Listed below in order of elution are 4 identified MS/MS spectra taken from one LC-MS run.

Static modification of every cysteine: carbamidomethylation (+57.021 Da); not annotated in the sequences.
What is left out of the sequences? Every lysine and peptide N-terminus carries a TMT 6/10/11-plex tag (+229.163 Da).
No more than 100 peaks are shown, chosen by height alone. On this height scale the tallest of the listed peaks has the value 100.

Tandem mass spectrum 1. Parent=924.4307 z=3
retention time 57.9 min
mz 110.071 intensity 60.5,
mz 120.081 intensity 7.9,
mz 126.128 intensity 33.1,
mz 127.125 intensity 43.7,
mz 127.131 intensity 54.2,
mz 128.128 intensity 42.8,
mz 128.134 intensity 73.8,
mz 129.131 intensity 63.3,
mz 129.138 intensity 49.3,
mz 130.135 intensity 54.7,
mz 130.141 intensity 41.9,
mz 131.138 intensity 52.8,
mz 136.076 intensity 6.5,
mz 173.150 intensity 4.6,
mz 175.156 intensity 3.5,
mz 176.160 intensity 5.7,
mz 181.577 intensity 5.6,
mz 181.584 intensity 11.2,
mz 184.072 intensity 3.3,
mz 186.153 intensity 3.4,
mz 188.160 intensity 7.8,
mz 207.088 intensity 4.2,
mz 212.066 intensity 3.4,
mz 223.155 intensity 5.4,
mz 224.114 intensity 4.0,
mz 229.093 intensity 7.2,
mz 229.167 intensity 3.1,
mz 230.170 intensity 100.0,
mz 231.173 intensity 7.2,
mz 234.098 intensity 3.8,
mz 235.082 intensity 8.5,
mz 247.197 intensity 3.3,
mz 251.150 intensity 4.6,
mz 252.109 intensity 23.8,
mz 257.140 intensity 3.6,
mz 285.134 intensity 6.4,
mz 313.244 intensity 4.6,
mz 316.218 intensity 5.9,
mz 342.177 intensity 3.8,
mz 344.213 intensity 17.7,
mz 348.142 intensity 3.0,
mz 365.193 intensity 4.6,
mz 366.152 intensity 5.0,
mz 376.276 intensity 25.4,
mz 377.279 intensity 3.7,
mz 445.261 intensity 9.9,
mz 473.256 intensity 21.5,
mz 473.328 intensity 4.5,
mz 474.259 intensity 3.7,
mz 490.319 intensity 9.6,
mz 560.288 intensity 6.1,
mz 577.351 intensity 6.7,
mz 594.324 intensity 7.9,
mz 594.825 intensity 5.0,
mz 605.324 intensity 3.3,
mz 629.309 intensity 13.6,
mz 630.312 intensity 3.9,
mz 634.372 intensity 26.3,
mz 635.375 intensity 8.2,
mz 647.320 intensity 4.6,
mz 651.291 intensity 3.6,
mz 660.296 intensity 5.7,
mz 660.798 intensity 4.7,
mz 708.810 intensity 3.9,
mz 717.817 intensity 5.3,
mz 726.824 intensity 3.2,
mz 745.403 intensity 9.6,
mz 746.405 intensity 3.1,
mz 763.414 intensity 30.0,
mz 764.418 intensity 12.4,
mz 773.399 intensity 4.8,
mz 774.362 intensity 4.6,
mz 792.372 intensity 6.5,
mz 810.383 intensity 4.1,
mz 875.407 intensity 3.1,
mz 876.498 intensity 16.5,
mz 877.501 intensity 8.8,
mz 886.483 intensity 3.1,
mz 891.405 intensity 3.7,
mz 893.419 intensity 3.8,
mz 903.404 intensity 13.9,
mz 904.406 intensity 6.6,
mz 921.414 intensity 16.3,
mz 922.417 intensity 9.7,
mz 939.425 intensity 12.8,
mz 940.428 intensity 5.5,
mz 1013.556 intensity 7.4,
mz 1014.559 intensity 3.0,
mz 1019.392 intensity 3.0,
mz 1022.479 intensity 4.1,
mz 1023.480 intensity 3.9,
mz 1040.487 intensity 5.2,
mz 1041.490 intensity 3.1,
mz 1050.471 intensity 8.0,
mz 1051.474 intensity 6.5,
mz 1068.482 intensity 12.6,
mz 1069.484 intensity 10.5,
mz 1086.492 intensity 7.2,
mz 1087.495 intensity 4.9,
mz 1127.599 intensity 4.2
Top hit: NESS[+79.9663]YEFHNNINHIEGSNK, very strong
Molecular formula: C110[13C]8H178N31[15N]2O42P | Monoisotopic mass: 2770.2754 Da
Labelled peaks:
| m/z | ion |
|---|---|
| 110.07 | Imm-H |
| 120.08 | Imm-F |
| 126.13 | reporter ion |
| 127.13 | reporter ion |
| 127.13 | reporter ion |
| 128.13 | reporter ion |
| 128.13 | reporter ion |
| 129.13 | reporter ion |
| 129.14 | reporter ion |
| 130.14 | reporter ion |
| 130.14 | reporter ion |
| 131.14 | reporter ion |
| 136.08 | Imm-Y |
| 223.16 | internal-HI-CO |
| 224.11 | internal-HN-CO |
| 229.09 | internal-NN |
| 230.17 | cleaved tag |
| 231.17 | cleaved tag isotope |
| 251.15 | internal-HI |
| 252.11 | internal-HN |
| 257.14 | internal-FH-CO |
| 285.13 | internal-FH |
| 316.22 | a1 |
| 342.18 | internal-NNI |
| 344.21 | b1 |
| 365.19 | internal-INH |
| 366.15 | internal-HNN |
| 376.28 | y1 |
| 377.28 | y1 isotope |
| 445.26 | a2 |
| 473.26 | b2 |
| 474.26 | b2 isotope |
| 490.32 | y2 |
| 560.29 | b3 |
| 577.35 | y3 |
| 629.31 | b4-H3PO4 |
| 630.31 | b4-H3PO4 isotope |
| 634.37 | y4 |
| 635.38 | y4 isotope |
| 660.30 | b9-H3PO4^2+ |
| 660.80 | b9-H3PO4^2+ isotope |
| 745.40 | y5-H2O |
| 746.41 | y5-H2O isotope |
| 763.41 | y5 |
| 764.42 | y5 isotope |
| 792.37 | b5-H3PO4 |
| 876.50 | y6 |
| 877.50 | y6 isotope |
| 921.41 | b6-H3PO4 |
| 922.42 | b6-H3PO4 isotope |
| 1013.56 | y7 |
| 1014.56 | y7 isotope |
| 1019.39 | b6 |
| 1068.48 | b7-H3PO4 |
| 1069.48 | b7-H3PO4 isotope |
| 1127.60 | y8 |

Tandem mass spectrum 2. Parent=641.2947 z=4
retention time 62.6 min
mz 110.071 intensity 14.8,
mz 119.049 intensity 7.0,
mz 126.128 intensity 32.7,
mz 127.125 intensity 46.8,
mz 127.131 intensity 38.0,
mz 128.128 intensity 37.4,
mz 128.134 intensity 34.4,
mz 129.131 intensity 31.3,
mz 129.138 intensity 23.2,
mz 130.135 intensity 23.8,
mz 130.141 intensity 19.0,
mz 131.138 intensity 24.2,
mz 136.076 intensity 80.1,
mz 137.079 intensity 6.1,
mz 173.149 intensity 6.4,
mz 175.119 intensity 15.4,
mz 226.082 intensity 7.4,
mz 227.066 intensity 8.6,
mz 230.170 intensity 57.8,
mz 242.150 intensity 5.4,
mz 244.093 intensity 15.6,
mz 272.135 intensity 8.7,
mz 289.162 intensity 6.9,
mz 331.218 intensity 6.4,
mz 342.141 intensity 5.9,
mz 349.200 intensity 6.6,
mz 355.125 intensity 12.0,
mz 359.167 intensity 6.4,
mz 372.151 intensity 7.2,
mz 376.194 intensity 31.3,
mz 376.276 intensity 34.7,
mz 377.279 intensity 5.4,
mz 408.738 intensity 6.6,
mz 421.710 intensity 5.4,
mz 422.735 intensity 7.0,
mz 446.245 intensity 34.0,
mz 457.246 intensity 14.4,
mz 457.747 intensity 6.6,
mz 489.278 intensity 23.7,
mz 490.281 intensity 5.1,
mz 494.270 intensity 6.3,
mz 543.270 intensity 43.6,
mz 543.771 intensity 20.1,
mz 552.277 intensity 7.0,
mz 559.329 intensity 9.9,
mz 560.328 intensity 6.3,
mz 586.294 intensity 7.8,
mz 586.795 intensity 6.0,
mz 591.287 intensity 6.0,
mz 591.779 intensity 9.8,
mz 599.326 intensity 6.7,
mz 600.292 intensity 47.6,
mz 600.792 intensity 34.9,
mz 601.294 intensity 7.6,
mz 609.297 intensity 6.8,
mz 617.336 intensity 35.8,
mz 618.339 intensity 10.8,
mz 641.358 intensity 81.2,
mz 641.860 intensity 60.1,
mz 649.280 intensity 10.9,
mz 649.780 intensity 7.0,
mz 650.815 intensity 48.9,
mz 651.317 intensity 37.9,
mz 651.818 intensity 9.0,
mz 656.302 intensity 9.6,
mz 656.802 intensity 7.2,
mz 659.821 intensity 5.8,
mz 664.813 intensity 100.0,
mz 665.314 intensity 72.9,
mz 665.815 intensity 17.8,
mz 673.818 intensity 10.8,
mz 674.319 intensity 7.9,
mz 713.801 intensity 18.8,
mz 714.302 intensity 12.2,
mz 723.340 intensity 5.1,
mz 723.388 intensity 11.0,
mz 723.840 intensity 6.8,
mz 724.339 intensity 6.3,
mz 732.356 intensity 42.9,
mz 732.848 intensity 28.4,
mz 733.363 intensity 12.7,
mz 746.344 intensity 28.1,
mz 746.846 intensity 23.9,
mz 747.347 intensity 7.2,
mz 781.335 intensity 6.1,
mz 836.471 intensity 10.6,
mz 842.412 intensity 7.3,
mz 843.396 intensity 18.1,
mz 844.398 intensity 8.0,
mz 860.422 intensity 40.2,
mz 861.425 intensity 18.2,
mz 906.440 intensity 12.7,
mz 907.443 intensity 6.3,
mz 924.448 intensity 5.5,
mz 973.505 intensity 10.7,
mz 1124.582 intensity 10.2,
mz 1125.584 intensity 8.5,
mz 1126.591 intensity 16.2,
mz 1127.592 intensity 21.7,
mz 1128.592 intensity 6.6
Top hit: SRSHFS[+79.9663]GDNEYIQDQLSNR, very strong
Molecular formula: C101[13C]4H162N32[15N]O40P | Monoisotopic mass: 2561.1499 Da
Labelled peaks:
| m/z | ion |
|---|---|
| 110.07 | Imm-H |
| 126.13 | reporter ion |
| 127.13 | reporter ion |
| 127.13 | reporter ion |
| 128.13 | reporter ion |
| 128.13 | reporter ion |
| 129.13 | reporter ion |
| 129.14 | reporter ion |
| 130.14 | reporter ion |
| 130.14 | reporter ion |
| 131.14 | reporter ion |
| 136.08 | Imm-Y |
| 137.08 | Imm-Y isotope |
| 175.12 | y1 |
| 226.08 | internal-NE-H2O |
| 230.17 | cleaved tag |
| 242.15 | internal-IQ |
| 244.09 | internal-NE |
| 272.14 | y2-NH3 |
| 289.16 | y2 |
| 349.20 | b4^2+ |
| 359.17 | y3-NH3 |
| 372.15 | internal-QDQ |
| 376.19 | y3 |
| 421.71 | y7-H2O^2+ |
| 422.74 | b5^2+ |
| 457.25 | b6-H3PO4^2+ |
| 457.75 | b6-H3PO4^2+ isotope |
| 489.28 | y4 |
| 490.28 | y4 isotope |
| 543.27 | b8-H3PO4^2+ |
| 543.77 | b8-H3PO4^2+ isotope |
| 599.33 | y5-H2O |
| 600.29 | b9-H3PO4^2+ |
| 600.79 | b9-H3PO4^2+ isotope |
| 601.29 | b9-H3PO4^2+ 2nd isotope |
| 617.34 | y5 |
| 618.34 | y5 isotope |
| 649.28 | b9^2+ |
| 649.78 | b9^2+ isotope |
| 664.81 | b10-H3PO4^2+ |
| 665.31 | b10-H3PO4^2+ isotope |
| 665.82 | b10-H3PO4^2+ 2nd isotope |
| 713.80 | b10^2+ |
| 714.30 | b10^2+ isotope |
| 732.36 | y6 |
| 733.36 | y6 isotope |
| 746.34 | b11-H3PO4^2+ |
| 746.85 | b11-H3PO4^2+ isotope |
| 747.35 | b11-H3PO4^2+ 2nd isotope |
| 842.41 | y7-H2O |
| 843.40 | y7-NH3 |
| 844.40 | y7-NH3 isotope |
| 860.42 | y7 |
| 861.43 | y7 isotope |
| 973.51 | y8 |

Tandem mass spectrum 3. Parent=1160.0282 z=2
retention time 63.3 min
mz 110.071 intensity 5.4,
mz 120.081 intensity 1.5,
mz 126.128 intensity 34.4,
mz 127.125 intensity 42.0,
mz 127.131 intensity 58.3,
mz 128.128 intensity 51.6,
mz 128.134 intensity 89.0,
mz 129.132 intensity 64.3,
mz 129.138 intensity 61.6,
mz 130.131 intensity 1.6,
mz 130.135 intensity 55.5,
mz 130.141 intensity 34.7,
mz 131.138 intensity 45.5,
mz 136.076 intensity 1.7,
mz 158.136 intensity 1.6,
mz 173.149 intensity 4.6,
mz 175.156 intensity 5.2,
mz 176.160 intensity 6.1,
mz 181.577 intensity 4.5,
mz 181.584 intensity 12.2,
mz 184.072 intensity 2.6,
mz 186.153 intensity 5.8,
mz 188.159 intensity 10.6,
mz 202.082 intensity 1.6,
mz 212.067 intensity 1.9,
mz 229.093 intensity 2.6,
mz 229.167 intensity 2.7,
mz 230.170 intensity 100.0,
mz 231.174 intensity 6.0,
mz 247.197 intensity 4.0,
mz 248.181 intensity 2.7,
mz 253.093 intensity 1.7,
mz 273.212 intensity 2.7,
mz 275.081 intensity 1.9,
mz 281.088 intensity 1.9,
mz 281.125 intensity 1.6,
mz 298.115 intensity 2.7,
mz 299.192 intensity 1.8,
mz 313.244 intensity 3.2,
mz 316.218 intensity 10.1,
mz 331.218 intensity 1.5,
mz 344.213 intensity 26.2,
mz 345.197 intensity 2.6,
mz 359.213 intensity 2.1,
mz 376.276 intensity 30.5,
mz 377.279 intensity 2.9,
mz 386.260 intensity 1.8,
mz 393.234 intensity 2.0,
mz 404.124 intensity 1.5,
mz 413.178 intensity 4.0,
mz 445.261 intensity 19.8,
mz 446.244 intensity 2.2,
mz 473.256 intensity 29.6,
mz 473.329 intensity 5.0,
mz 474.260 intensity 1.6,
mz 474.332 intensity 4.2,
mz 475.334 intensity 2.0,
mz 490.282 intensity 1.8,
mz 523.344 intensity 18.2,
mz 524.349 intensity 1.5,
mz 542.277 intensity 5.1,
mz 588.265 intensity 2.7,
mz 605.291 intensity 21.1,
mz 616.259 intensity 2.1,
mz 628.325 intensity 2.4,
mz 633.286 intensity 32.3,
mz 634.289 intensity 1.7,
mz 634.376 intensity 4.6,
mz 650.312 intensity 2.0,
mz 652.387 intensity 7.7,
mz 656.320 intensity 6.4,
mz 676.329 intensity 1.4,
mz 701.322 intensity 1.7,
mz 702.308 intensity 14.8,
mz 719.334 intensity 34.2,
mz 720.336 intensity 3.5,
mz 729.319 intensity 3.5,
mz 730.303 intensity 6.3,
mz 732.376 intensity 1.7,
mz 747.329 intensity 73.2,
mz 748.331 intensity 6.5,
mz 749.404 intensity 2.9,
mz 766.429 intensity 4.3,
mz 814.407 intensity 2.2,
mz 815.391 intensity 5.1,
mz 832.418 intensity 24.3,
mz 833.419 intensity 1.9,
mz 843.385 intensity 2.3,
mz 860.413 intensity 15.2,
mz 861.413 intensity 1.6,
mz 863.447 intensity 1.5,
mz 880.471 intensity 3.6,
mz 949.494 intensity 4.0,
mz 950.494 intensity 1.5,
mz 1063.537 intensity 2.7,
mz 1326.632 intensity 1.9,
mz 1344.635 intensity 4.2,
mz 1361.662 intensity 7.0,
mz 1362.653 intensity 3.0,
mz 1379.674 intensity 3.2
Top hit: NECNIPSNNS[+79.9663]NNEFK, strong; NECNIPS[+79.9663]NNSNNEFK, very weak
The site of the modification is ambiguous.
Molecular formula: C87[13C]8H150N25[15N]2O36PS | Monoisotopic mass: 2318.0404 Da
Labelled peaks (top candidate):
| m/z | ion |
|---|---|
| 120.08 | Imm-F |
| 126.13 | reporter ion |
| 127.13 | reporter ion |
| 127.13 | reporter ion |
| 128.13 | reporter ion |
| 128.13 | reporter ion |
| 129.13 | reporter ion |
| 129.14 | reporter ion |
| 130.13 | reporter ion |
| 130.14 | reporter ion |
| 130.14 | reporter ion |
| 131.14 | reporter ion |
| 184.07 | internal-SN-H2O |
| 202.08 | internal-SN |
| 229.09 | internal-NN |
| 230.17 | cleaved tag |
| 231.17 | cleaved tag isotope |
| 275.08 | internal-CN |
| 316.22 | a1 |
| 344.21 | b1 |
| 376.28 | y1 |
| 377.28 | y1 isotope |
| 404.12 | internal-ECN |
| 413.18 | internal-PSNN |
| 445.26 | a2 |
| 473.26 | b2 |
| 474.26 | b2 isotope |
| 523.34 | y2 |
| 524.35 | y2 isotope |
| 605.29 | a3 |
| 616.26 | b3-NH3 |
| 633.29 | b3 |
| 634.29 | b3 isotope |
| 634.38 | y3-H2O |
| 652.39 | y3 |
| 719.33 | a4 |
| 720.34 | a4 isotope |
| 729.32 | b4-H2O |
| 730.30 | b4-NH3 |
| 747.33 | b4 |
| 748.33 | b4 isotope |
| 749.40 | y4-NH3 |
| 766.43 | y4 |
| 832.42 | a5 |
| 833.42 | a5 isotope |
| 843.39 | b5-NH3 |
| 860.41 | b5 |
| 861.41 | b5 isotope |
| 863.45 | y5-NH3 |
| 880.47 | y5 |
| 949.49 | y6-H3PO4 |
| 950.49 | y6-H3PO4 isotope |
| 1063.54 | y7-H3PO4 |
| 1361.66 | y10-H3PO4 |

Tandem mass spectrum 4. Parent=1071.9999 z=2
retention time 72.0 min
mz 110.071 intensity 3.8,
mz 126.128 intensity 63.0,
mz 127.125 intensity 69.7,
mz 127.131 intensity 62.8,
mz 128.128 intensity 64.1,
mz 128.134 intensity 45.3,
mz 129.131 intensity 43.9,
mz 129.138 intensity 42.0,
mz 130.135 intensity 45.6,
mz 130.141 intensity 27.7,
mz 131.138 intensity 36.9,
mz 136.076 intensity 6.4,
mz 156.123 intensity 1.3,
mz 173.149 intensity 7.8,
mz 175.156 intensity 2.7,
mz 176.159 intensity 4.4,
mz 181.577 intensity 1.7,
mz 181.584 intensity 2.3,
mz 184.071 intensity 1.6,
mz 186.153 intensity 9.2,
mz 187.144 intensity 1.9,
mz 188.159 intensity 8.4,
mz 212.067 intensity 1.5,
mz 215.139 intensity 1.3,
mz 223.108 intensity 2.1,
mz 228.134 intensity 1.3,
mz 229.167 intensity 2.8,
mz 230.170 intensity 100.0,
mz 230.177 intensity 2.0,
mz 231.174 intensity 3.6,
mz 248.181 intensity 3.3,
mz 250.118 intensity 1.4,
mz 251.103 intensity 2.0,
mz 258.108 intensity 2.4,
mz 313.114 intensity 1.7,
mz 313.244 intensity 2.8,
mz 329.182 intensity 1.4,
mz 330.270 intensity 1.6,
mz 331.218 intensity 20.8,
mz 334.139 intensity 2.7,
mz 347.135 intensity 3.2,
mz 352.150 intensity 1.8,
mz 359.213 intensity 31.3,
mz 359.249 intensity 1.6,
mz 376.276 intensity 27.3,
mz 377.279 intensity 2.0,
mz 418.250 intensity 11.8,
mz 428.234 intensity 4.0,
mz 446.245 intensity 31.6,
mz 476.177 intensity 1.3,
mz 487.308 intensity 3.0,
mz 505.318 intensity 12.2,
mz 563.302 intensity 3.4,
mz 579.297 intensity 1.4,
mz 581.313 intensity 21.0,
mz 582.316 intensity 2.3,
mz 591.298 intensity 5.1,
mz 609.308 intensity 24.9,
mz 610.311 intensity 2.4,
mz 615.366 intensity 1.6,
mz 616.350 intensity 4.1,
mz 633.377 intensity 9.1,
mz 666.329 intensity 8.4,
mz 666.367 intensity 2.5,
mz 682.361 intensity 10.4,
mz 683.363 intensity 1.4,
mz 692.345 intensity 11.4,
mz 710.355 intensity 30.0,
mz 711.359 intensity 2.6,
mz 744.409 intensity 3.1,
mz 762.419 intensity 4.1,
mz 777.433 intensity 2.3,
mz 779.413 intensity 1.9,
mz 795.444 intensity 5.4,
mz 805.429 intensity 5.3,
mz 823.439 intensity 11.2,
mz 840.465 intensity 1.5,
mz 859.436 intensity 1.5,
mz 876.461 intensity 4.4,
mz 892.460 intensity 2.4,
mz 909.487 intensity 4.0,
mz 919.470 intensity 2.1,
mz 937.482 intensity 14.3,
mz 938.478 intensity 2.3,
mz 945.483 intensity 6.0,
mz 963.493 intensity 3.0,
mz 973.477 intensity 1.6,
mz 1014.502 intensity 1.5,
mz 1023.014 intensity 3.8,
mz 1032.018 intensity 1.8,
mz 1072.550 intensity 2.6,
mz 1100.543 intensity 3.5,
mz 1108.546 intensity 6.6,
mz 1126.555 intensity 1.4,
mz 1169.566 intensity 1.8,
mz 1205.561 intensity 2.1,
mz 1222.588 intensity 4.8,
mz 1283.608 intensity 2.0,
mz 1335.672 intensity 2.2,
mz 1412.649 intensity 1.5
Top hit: ESYTLNYS[+79.9663]NEQEK, very strong
Molecular formula: C84[13C]8H142N19[15N]2O35P | Monoisotopic mass: 2141.9924 Da
Labelled peaks:
| m/z | ion |
|---|---|
| 126.13 | reporter ion |
| 127.13 | reporter ion |
| 127.13 | reporter ion |
| 128.13 | reporter ion |
| 128.13 | reporter ion |
| 129.13 | reporter ion |
| 129.14 | reporter ion |
| 130.14 | reporter ion |
| 130.14 | reporter ion |
| 131.14 | reporter ion |
| 136.08 | Imm-Y |
| 187.14 | internal-TL-CO |
| 215.14 | internal-TL |
| 223.11 | internal-SY-CO |
| 228.13 | internal-LN |
| 230.17 | cleaved tag |
| 231.17 | cleaved tag isotope |
| 251.10 | internal-SY |
| 258.11 | internal-EQ |
| 329.18 | internal-TLN |
| 331.22 | a1 |
| 334.14 | internal-SYT-H2O |
| 352.15 | internal-SYT |
| 359.21 | b1 |
| 359.25 | y1-NH3 |
| 376.28 | y1 |
| 377.28 | y1 isotope |
| 418.25 | a2 |
| 428.23 | b2-H2O |
| 446.25 | b2 |
| 487.31 | y2-H2O |
| 505.32 | y2 |
| 581.31 | a3 |
| 582.32 | a3 isotope |
| 591.30 | b3-H2O |
| 609.31 | b3 |
| 610.31 | b3 isotope |
| 615.37 | y3-H2O |
| 616.35 | y3-NH3 |
| 633.38 | y3 |
| 682.36 | a4 |
| 683.36 | a4 isotope |
| 692.35 | b4-H2O |
| 710.36 | b4 |
| 711.36 | b4 isotope |
| 744.41 | y4-H2O |
| 762.42 | y4 |
| 795.44 | a5 |
| 805.43 | b5-H2O |
| 823.44 | b5 |
| 859.44 | y5-NH3 |
| 876.46 | y5 |
| 909.49 | a6 |
| 919.47 | b6-H2O |
| 937.48 | b6 |
| 938.48 | b6 isotope |
| 945.48 | y6-H3PO4 |
| 1023.01 | parent-H3PO4^2+ |
| 1072.55 | a7 |
| 1100.54 | b7 |
| 1108.55 | y7-H3PO4 |
| 1169.57 | b8-H3PO4 |
| 1222.59 | y8-H3PO4 |
| 1283.61 | b9-H3PO4 |
| 1335.67 | y9-H3PO4 |
| 1412.65 | b10-H3PO4 |

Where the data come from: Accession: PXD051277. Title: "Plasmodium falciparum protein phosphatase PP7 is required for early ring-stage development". Origin (species): Plasmodium falciparum 3D7. Sample details: strain: 3D7 DiCre PP7-HA:loxP; material: schizonts (saponin-lysed parasite pellet); medium: RPMI 1640 with Albumax II in human erythrocytes; extract: SMOAC phosphopeptide enrichment, basic reversed-phase fractionation; tmt channels: vehicle (DMSO) vs rapamycin-induced PP7 disruption, 5 each; fraction: fraction 4. The sample was digested using trypsin. Tandem mass spectra were obtained on Orbitrap Eclipse by means of HCD fragmentation.